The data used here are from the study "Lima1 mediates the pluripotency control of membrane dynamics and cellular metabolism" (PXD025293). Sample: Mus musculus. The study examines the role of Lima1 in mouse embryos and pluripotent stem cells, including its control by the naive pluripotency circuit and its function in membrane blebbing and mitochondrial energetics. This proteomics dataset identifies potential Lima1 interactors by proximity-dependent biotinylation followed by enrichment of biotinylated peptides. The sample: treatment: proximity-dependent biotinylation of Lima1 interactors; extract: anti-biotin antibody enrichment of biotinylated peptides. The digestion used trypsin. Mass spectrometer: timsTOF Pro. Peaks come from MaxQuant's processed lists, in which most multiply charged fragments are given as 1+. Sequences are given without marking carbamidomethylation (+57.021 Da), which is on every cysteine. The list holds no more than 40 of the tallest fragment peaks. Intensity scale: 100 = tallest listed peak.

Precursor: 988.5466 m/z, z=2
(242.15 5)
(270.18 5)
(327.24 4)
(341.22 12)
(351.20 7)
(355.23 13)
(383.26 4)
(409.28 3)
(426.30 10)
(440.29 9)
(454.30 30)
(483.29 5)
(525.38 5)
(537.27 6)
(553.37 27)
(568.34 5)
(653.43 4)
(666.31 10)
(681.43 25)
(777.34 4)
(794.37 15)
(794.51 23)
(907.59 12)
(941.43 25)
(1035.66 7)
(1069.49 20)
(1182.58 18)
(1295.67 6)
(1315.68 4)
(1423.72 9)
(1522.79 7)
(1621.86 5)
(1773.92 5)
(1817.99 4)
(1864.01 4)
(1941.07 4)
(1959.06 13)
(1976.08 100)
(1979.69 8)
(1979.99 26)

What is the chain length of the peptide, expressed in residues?
Length: 18 residues.

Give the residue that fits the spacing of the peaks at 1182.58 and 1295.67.
A residue mass of 113.08, that of leucine or isoleucine (L/I), matches the observed gap of 113.09.

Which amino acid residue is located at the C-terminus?
The residue is lysine (K).

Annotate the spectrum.
m/z 351.20: y(3) +FGK
m/z 537.27: y(5) +DA
m/z 666.31: y(6) +E
m/z 794.37: y(7) +Q
m/z 941.43: y(8) +F
m/z 1069.49: y(9) +Q
m/z 1182.58: y(10) +L
m/z 1295.67: y(11) +L
m/z 1423.72: y(12) +Q
m/z 1522.79: y(13) +V
m/z 1621.86: y(14) +V
m/z 242.15: b(3) +LAG
m/z 355.23: b(4) +L
m/z 454.30: b(5) +V
m/z 553.37: b(6) +V
m/z 681.43: b(7) +Q
m/z 794.51: b(8) +L
m/z 907.59: b(9) +L
m/z 1035.66: b(10) +Q
m/z 777.34: y(7)-NH3
m/z 327.24: a(4)
m/z 426.30: a(5)
m/z 525.38: a(6)
m/z 653.43: a(7)
m/z 1976.08: precursor
m/z 270.18: internal-GLV
m/z 341.22: internal-VQL
m/z 440.29: internal-LVVQ
m/z 483.29: internal-QLLQ

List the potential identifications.
LAGLVVQLLQFQEDAFGK (0.99)

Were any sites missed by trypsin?
There are none.